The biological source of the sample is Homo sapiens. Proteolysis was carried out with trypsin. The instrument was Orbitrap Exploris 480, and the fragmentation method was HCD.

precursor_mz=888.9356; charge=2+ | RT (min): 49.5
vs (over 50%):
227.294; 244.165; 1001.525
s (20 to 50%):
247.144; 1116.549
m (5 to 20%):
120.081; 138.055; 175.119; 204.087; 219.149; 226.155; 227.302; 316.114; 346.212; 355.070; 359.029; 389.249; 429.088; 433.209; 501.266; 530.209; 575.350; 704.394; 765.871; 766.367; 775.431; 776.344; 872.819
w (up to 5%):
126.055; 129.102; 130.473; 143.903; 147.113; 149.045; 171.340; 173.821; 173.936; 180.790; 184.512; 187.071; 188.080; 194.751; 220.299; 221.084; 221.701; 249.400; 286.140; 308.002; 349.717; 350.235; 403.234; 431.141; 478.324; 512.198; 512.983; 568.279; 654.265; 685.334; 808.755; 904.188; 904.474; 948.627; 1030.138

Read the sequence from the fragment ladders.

A precursor at m/z 888.9356 with charge 2+ means a neutral mass of 1775.857 Da.

y ladder, read from the C-terminal end, beginning with water plus a proton (19.018):
y1 175.119: +156.101 = R
y3 389.249: +214.130 = a gap, perhaps L/I + T
y5 575.350: +186.101 = a gap, perhaps S + V
y6 704.394: +129.044 = E
y7 775.431: +71.037 = A
y8 904.474: +129.043 = E
y9 1001.525: +97.051 = P
y10 1116.549: +115.024 = D
Difference between MH+ and the last y ion: 660.31 = residues left unassigned

b fragments, read from the N-terminus, starting with one proton (1.007):
b2 247.144: +246.137 = a gap, perhaps F + V
b3 346.212: +99.068 = V
b4 403.234: +57.022 = G
b? 776.344: +373.110 = residues left unassigned

Across the two ladders, b 403.234 to the complement of y 1116.549: 258.09 = perhaps E + E

Partial sequence: {246.137}VG{258.09}DPEAE{186.101}{214.130}R.

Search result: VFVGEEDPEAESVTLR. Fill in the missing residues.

The gap of 246.137 is VF, calculated 246.137.
The gap of 258.09 is EE, calculated 258.085.
The gap of 186.101 is SV, calculated 186.100.
The gap of 214.130 is TL, calculated 214.132.
Total: 1775.858 Da calculated, 1775.857 Da from the precursor.

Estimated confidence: 0.99
What each peak is:
m/z 1001.525: y9
m/z 247.144: b2
m/z 1116.549: y10
m/z 219.149: a2
m/z 175.119: y1
m/z 501.266: y9++
m/z 766.367: y14++ isotope
m/z 775.431: y7
m/z 120.081: immonium F
m/z 704.394: y6
m/z 433.209: internal FVGE
m/z 316.114: internal GEE
m/z 776.344: b7
m/z 346.212: b3
m/z 575.350: y5
m/z 765.871: y14++
m/z 389.249: y3
m/z 904.474: y8
m/z 403.234: b4
m/z 431.141: internal GEED
m/z 286.140: internal VGE